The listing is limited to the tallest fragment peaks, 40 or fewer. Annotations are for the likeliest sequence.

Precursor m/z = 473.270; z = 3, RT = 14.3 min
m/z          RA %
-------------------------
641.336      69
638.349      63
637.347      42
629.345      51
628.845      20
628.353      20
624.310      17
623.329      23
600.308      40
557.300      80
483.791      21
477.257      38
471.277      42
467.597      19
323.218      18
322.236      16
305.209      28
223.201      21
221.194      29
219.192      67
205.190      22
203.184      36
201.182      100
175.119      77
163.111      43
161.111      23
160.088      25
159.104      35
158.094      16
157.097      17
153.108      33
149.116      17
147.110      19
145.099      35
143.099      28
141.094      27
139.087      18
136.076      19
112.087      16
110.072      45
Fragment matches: [(112.087, "immonium R-NH3"), (136.076, "immonium Y"), (158.094, "y1-NH3"), (175.119, "y1"), (467.597, "precursor-NH3^3+"), (471.277, "y5^2+"), (477.257, "b2"), (483.791, "b4^2+")]
Assignment: [+304.2054]-GDK[+304.2054]GYNR
Est. probability: 0.95
Lower-ranked matches: none in contention
Modified residues: an iTRAQ 8-plex tag on the N-terminus and an iTRAQ 8-plex tag on K3
Elemental formula: C47[13C]14H100N18[15N]2O18
Theoretical neutral mass: 1416.7935 Da
Bond coverage: 3 of 6
Source protein: TAR DNA-binding protein 43 (C7M84_000297, A0A423TX11)
Taxon: Penaeus vannamei
Residues the ladder does not order: G1-D2, K3-G4, Y5-N6

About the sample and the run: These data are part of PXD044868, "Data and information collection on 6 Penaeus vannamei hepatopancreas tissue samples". In terms of species, the sample is from Penaeus vannamei. Sample details: material: hepatopancreas; treatment: white spot syndrome virus infection; time: 12 h post infection. Proteins were proteolysed with trypsin. Recorded on Q Exactive HF.